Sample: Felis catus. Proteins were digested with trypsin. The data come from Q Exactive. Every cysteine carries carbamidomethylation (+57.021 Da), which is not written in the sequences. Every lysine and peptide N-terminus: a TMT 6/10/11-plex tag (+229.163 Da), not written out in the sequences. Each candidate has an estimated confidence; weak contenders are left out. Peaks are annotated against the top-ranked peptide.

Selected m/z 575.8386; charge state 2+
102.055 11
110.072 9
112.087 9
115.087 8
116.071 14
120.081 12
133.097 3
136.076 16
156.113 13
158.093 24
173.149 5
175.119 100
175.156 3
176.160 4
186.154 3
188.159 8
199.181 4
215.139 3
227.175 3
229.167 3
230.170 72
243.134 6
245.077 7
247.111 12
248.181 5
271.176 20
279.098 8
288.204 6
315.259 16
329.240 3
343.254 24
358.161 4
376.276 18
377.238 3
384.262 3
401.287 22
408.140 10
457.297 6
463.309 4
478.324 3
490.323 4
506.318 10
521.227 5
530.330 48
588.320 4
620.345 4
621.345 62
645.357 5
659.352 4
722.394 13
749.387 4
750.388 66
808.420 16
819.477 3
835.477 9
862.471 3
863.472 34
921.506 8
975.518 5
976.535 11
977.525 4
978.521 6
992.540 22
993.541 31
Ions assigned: 175.119 = y1 +R, 288.204 = y2 +L, 401.287 = y3 +L, 530.330 = y4 +E, 645.357 = y5 +D, 808.420 = y6 +Y, 343.254 = b1 +L, 506.318 = b2 +Y, 621.345 = b3 +D, 750.388 = b4 +E, 863.472 = b5 +L, 158.093 = y1-NH3, 271.176 = y2-NH3, 384.262 = y3-NH3, 315.259 = a1, 478.324 = a2, 722.394 = a4, 835.477 = a5, 199.181 = int LL-CO, 215.139 = int EL-CO, 227.175 = int LL, 243.134 = int EL, 245.077 = int DE, 279.098 = int YD, 358.161 = int DEL, 408.140 = int YDE, 521.227 = int YDEL, 102.055 = immonium E, 112.087 = immonium R-NH3, 136.076 = immonium Y, 230.170 = whole tag
Peptide: LYDELLR
Probability correct: 99%
Close rivals: none
PTMs: only the fixed ones
Share of listed intensity explained: 72%
Bond coverage: 6 of 6
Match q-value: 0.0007
Protein match: Clusterin (CLU, A0ABI7ZKA1)
Order not shown by the fragments: none